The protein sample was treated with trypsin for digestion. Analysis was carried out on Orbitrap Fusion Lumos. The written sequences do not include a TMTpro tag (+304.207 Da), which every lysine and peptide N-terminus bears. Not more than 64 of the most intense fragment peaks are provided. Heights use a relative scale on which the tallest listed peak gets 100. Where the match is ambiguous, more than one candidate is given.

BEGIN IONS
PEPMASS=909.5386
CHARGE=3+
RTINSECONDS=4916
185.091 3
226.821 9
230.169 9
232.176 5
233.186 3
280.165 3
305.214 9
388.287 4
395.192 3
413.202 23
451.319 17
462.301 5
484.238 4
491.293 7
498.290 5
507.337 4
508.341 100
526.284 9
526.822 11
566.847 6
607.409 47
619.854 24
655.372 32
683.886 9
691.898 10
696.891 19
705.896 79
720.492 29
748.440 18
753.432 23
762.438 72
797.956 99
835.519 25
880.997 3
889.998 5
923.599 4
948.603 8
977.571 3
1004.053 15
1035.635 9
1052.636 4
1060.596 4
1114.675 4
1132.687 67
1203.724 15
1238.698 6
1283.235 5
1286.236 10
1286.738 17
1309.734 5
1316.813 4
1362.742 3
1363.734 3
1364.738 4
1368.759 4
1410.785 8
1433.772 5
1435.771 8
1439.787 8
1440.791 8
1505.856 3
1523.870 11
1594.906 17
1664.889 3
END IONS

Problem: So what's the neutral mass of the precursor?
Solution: From (m/z − 1.00728) × 3 we get 2725.594 Da.

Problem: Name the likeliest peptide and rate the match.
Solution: WKEGEATLAPSLDLVGK [99%]

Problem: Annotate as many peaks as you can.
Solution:
| m/z | ion |
|---|---|
| 508.34 | y(2) |
| 797.96 | b(9)^2 |
| 705.90 | b(7)^2 |
| 762.44 | b(8)^2 |
| 1132.69 | y(8) |
| 607.41 | y(3) |
| 655.37 | b(6)^2 |
| 720.49 | y(4) |
| 835.52 | y(5) |
| 619.85 | b(5)^2 |
| 753.43 | b(8)-H2O^2 |
| 413.20 | int. PSLD |
| 696.89 | b(7)-H2O^2 |
| 451.32 | y(1) |
| 1594.91 | b(9) |
| 1004.05 | b(13)^2 |
| 1203.72 | y(9) |
| 526.82 | b(3)^2 |
| 1523.87 | b(8) |
| 526.28 | int. PSLDL |
| 1035.64 | y(7) |
| 305.21 | whole tag |
| 1410.79 | b(7) |
| 948.60 | y(6) |
| 491.29 | b(1) |
| 566.85 | y(8)^2 |
| 1238.70 | b(5) |
| 890.00 | b(11)^2 |
| 1309.73 | b(6) |
| 462.30 | b(2)^2 |
| 1052.64 | b(3) |
| 1114.68 | y(8)-H2O |
| 1060.60 | b(14)^2 |
| 1316.81 | y(10) |
| 923.60 | b(2) |
| 1505.86 | b(8)-H2O |
| 185.09 | int. PS |
| 881.00 | b(11)-H2O^2 |